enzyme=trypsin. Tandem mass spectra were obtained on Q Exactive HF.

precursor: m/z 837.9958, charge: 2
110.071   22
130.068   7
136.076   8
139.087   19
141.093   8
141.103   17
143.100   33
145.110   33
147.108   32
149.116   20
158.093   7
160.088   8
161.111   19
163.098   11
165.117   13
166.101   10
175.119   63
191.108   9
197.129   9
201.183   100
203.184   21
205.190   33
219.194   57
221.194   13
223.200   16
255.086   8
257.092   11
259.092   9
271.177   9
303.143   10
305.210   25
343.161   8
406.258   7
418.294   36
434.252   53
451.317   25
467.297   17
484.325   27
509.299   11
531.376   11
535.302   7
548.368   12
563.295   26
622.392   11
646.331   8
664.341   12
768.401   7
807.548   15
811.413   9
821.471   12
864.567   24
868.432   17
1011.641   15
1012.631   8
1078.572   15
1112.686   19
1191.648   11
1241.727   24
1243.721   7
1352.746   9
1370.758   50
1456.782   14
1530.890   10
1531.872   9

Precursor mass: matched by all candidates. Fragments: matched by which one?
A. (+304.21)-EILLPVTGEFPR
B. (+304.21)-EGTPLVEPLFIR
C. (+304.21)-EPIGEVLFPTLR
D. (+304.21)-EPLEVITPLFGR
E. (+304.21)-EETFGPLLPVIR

Chosen: E ((+304.21)-EETFGPLLPVIR). b and y ions with a match: 3 for A, 3 for B, 3 for C, 3 for D and 14 for E.

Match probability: 90%
Assigned peaks:
- y1-NH3+, 158.093
- y1+, 175.119
- y2-NH3+, 271.177
- cleaved tag, 305.210
- a1+, 406.258
- b1+, 434.252
- y4-NH3+, 467.297
- y4+, 484.325
- a2+, 535.302
- b2+, 563.295
- b3-H2O+, 646.331
- b3+, 664.341
- y7+, 807.548
- b4+, 811.413
- y8+, 864.567
- b5+, 868.432
- y9+, 1011.641
- b7+, 1078.572
- y10+, 1112.686
- b8+, 1191.648
- y11+, 1241.727